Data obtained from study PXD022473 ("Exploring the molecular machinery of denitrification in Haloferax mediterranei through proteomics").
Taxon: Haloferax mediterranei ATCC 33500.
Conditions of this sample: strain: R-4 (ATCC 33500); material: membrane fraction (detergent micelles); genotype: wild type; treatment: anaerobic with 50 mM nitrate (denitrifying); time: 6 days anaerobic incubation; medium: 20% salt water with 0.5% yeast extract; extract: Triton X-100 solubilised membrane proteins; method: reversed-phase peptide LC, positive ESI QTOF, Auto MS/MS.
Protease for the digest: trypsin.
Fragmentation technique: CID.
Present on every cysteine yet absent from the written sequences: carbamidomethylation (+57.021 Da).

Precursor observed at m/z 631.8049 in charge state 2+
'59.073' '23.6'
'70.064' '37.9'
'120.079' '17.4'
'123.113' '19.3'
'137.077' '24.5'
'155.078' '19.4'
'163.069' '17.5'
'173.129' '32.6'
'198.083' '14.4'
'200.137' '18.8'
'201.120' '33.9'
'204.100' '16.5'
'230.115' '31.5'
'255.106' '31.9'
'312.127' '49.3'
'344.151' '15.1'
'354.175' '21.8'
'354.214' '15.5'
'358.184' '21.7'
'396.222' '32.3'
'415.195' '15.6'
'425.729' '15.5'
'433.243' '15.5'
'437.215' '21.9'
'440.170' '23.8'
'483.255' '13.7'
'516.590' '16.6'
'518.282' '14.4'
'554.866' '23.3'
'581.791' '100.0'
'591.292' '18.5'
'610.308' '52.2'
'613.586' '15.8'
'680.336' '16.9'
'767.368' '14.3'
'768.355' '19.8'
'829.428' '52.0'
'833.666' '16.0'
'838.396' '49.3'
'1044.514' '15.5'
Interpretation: [Carbamyl]-GPGGIASGYGIDR 90%
Monoisotopic mass: 1261.6051 Da
Share of listed intensity explained: 35%
Backbone bonds with an ion: 7 of 12
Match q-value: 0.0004
Peaks accounted for: y12^2 (581.791); b4 (312.127); y8 (838.396); immonium P (70.064); int. PGGIA (396.222); b3 (255.106); y6 (680.336); b2 (198.083); y7 (767.368); int. PGGIAS (483.255)